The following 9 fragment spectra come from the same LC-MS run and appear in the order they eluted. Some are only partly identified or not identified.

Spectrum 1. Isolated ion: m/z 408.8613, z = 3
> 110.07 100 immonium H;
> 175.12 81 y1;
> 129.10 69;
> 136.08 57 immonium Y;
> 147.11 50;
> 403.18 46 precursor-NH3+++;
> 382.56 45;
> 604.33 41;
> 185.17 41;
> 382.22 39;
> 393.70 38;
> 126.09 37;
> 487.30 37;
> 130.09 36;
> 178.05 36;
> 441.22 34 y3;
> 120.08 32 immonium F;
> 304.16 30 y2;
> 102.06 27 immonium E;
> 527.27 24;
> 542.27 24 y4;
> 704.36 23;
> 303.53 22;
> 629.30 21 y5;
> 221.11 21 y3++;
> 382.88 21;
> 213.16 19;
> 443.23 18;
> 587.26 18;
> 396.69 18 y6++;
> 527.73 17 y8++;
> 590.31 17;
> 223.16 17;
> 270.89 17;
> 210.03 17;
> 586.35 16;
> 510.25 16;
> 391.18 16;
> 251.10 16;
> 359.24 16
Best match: (ac)-KFDYSTHER
Confidence: 0.55

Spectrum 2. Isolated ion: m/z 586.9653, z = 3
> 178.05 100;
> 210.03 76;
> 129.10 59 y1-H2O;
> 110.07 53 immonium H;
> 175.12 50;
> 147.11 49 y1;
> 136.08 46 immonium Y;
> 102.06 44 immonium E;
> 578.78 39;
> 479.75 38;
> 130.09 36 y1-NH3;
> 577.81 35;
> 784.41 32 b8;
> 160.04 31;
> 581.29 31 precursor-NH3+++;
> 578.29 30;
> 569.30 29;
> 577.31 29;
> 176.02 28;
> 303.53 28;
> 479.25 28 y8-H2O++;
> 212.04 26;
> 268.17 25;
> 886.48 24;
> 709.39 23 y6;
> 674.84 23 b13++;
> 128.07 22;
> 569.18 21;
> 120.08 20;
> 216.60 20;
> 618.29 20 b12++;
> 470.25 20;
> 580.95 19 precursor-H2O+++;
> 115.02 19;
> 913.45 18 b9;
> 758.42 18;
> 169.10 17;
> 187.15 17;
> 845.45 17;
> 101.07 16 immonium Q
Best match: GGLRVN(deam)GEEHGQLYTK
Confidence: 0.80

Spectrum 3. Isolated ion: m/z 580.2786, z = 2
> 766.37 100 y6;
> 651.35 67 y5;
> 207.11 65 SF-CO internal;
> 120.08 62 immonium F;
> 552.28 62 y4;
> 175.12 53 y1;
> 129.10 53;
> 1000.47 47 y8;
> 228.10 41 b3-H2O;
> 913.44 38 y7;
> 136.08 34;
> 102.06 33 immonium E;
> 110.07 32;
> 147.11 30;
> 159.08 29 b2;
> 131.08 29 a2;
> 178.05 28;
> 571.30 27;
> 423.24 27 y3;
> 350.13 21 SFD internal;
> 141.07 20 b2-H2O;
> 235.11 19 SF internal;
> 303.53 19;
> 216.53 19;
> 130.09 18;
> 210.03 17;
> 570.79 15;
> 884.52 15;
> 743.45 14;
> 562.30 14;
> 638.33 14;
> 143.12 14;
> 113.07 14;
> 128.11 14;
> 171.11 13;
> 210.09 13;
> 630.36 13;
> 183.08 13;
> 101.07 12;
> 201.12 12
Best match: GTSFDVETFR at M+1
Confidence: 0.99

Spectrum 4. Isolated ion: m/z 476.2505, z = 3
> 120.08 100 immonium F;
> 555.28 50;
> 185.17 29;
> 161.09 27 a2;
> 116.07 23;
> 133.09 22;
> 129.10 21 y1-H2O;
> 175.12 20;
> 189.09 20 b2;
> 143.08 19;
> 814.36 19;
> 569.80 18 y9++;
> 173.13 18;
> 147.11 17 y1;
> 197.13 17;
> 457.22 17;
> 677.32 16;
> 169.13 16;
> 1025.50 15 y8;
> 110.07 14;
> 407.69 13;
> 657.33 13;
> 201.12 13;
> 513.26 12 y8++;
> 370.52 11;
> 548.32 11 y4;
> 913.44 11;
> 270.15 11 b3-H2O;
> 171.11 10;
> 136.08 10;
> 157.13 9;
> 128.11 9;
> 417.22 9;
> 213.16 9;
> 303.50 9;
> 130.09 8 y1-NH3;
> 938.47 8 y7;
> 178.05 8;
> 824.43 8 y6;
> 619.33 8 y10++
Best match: STVLSNFESWKK at M+1
Confidence: 0.99

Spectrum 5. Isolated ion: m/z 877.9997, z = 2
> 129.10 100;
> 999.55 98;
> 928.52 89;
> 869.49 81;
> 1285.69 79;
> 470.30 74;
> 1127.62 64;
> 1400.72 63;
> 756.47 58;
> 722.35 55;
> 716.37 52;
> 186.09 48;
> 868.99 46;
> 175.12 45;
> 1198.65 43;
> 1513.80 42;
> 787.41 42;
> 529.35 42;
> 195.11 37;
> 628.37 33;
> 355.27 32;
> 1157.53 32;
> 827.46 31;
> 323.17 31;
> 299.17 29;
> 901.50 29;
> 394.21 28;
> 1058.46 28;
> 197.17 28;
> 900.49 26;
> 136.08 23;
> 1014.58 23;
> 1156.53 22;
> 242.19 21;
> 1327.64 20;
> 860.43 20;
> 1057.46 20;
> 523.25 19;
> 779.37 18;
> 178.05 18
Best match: no reliable match

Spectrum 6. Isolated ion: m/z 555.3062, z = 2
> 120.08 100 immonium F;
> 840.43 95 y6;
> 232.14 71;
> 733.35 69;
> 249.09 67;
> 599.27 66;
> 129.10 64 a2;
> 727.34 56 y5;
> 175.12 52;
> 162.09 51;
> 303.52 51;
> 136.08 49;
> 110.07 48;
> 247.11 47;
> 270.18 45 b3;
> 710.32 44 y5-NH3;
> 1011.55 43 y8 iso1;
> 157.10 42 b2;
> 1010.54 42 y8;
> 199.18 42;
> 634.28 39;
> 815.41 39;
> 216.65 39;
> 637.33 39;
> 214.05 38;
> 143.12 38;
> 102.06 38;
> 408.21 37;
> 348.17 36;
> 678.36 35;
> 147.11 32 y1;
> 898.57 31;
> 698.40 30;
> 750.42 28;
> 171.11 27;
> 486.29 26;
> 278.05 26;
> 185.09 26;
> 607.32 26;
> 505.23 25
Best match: VGILQFW(diox)SK
Confidence: 0.85

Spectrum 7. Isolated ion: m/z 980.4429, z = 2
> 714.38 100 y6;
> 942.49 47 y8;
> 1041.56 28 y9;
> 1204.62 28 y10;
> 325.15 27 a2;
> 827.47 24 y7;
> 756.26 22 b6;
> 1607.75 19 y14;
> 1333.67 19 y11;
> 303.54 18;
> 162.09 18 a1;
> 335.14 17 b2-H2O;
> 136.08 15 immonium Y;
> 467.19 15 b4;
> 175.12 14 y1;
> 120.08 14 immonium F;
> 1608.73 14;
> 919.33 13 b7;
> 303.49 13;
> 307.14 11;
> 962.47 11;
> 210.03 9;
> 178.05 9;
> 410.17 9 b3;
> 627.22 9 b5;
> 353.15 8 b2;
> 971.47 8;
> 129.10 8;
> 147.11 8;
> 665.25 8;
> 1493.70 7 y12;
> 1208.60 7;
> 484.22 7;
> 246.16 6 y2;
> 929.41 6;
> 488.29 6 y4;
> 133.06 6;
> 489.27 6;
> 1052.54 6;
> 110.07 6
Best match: (ac)-FYGGC(cam)EYVDIPEEIAR
Confidence: 0.85

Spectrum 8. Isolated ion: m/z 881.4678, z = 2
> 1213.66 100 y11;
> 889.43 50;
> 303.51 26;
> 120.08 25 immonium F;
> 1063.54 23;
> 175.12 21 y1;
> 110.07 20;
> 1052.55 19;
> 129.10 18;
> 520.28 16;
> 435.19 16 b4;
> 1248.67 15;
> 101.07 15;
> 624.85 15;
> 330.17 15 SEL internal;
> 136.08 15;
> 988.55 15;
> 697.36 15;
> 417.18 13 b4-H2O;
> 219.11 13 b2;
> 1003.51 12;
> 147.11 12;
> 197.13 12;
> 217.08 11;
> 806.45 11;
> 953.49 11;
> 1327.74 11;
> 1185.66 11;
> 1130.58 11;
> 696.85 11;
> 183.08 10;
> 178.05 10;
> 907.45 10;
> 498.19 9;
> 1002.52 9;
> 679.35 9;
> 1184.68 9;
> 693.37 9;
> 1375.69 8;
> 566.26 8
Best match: FASELPMEVIEIGAVR at M+1
Confidence: 0.75

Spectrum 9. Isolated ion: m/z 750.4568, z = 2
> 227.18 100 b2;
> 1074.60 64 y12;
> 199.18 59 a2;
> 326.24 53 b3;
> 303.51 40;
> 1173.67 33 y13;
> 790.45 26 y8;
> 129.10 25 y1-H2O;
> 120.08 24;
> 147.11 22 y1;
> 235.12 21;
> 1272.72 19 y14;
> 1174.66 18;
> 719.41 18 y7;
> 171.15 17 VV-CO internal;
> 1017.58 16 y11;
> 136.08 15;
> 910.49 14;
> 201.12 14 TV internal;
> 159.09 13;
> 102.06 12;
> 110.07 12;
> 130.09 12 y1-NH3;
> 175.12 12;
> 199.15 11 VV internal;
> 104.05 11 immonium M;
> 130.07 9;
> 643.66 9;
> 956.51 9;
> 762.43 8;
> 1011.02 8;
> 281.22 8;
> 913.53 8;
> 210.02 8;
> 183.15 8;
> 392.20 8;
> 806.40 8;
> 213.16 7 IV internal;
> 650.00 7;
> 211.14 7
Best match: IIVVGGGLAGLMATVK at M+1
Confidence: 0.90

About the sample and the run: Material from Cohnella sp. was analysed. Sample conditions: strain: 56 VKM B-36720; genome: JAZDQE000000000; material: culture supernatant (secretome); extract: in-gel tryptic digest. Digestion enzyme: trypsin. These are HCD spectra acquired on Q Exactive HF.